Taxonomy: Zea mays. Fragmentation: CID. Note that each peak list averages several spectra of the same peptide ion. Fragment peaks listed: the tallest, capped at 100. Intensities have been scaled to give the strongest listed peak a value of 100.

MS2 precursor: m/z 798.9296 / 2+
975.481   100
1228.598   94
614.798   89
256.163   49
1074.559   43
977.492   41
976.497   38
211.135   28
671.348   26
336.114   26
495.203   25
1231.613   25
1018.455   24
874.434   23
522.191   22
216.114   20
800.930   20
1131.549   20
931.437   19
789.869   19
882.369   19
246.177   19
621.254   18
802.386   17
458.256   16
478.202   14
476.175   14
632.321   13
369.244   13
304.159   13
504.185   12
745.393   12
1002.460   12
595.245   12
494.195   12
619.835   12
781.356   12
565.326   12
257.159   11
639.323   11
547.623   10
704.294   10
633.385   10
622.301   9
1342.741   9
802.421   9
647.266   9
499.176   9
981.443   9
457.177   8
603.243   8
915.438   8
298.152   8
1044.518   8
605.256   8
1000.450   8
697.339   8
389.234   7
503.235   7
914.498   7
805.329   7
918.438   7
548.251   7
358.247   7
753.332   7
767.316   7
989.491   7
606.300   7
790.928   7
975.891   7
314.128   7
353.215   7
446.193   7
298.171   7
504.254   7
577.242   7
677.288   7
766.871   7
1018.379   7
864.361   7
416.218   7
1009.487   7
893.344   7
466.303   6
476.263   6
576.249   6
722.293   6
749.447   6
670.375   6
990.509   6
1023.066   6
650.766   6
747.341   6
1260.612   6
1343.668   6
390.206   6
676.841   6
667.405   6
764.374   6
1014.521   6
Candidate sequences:
1. GVVLPISEYYELSK (99%)
Modified residues: none
Chemical formula: C75H117N15O23
Cleavages seen: 8 of 13
Order not fixed by the main ion series: G1-V3, E11-K14
Fragment assignments: y10 (1228.598), y10(2+) (614.798), b3 (256.163), y11(2+) (671.348), y8 (1018.455), y9 (1131.549), y7 (931.437), y6 (802.386), y4-H2O (458.256), b4 (369.244), y5 (639.323), y5-NH3 (622.301), y8-H2O (1000.450), internal-PISEYY (753.332), y10-NH3(2+) (606.300), internal-PIS (298.171), b5 (466.303), y4 (476.263)